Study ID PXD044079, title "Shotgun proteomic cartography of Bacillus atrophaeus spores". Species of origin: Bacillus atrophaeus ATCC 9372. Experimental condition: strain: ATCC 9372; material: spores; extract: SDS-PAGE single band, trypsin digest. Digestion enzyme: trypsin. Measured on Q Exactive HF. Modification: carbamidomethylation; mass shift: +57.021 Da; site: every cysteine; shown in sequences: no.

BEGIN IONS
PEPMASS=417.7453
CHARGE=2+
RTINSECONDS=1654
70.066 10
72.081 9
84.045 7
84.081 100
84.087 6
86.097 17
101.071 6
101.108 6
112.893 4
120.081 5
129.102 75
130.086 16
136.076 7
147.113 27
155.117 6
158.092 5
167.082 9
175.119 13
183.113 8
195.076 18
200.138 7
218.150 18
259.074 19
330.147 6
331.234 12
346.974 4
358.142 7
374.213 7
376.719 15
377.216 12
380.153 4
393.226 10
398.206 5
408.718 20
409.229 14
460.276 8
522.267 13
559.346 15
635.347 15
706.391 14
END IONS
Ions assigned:
| m/z | ion |
|---|---|
| 175.119 | y1 |
| 393.226 | y3 |
| 522.267 | y4 |
| 635.347 | y5 |
| 706.391 | y6 |
| 200.138 | b2 |
| 158.092 | y1-NH3 |
| 183.113 | b2-NH3 |
| 101.108 | a1 |
| 409.229 | precursor-NH3^2 |
| 84.045 | imm. E-H2O |
| 84.081 | imm. K-NH3 |
| 86.097 | imm. L/I |
| 120.081 | imm. F |
Shortlist:
1) KAIEFAR, probability 0.99
Mods: none
Molecular formula: C38H63N11O10
Intensity explained: 41%
Cleavages seen: 5 of 6
Measured neutral mass: 833.476 Da
Order taken from the database: F5-A6